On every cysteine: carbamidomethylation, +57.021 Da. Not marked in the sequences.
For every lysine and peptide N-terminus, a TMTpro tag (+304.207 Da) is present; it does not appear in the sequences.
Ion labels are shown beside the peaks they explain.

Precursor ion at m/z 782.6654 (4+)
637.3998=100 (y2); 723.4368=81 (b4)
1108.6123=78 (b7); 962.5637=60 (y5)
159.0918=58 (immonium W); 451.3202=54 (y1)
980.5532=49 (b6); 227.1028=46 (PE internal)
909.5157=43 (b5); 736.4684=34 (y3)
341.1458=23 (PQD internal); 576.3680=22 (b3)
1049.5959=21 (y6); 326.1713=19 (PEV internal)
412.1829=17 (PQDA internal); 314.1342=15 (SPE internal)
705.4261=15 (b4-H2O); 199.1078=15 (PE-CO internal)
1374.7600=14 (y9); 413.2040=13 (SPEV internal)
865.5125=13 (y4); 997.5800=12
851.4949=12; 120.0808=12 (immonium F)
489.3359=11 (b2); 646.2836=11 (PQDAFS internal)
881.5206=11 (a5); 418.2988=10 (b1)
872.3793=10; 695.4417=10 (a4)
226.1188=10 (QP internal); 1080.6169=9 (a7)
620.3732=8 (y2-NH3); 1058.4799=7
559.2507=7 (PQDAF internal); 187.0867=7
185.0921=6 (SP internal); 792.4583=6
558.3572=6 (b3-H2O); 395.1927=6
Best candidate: LASFWAQPQDAFSPEVSPEVWK
Estimated probability: 99%
Not ruled out: -
Molecular formula: C135[13C]14H217N29[15N]4O40
Matched intensity: 94%
Cleavages seen: 14 of 21
From protein: Acylglycerol kinase, mitochondrial (Agk, D3Z9L0)

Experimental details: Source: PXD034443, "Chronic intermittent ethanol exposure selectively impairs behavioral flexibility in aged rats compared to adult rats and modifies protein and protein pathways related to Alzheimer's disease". Organism of origin: Rattus norvegicus. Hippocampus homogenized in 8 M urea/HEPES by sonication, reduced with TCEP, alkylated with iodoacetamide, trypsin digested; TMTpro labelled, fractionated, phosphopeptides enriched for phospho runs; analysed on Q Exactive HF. Experimental condition: material: hippocampus; time: young adult (8 weeks old at start); tmt mix: ethanol gavage and water gavage rats; fraction: 11. Digestion was done with trypsin. What were the spectra measured on? Q Exactive HF.